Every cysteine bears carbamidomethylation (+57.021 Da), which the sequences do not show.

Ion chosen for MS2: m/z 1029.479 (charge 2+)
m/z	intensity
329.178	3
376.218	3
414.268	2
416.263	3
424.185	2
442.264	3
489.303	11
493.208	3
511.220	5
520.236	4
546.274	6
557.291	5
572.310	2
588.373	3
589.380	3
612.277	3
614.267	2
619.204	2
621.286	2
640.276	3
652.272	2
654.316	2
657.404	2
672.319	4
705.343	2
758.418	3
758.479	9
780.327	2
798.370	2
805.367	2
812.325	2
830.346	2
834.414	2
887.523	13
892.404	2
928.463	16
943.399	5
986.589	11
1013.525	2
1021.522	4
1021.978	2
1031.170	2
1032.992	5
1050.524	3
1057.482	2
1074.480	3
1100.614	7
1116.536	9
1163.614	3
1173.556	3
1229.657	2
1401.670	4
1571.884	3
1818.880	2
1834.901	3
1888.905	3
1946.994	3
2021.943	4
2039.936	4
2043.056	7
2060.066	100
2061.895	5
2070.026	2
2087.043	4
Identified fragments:
- 758.42: y6
- 1050.52: y8
- 1163.61: y9
- 520.24: b4
- 780.33: b6
Peptide matches:
1. YLDQMEDLYEDFHIVK [0.90]
Molecular formula: C94H136N20O30S
Monoisotopic mass: 2056.9452 Da
Explained intensity: 4%
Bond coverage: 5 of 15
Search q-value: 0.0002
Protein: ATPase GET3 (GET3, O43681)
Residues: 302-317

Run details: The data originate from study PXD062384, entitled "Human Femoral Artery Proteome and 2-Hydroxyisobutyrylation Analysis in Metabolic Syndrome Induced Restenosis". The origin of the sample is Homo sapiens. For digestion, trypsin was used. The peptides were measured on timsTOF Pro. Multiply charged fragments may be listed at their singly charged m/z, since the data were charge-deconvoluted.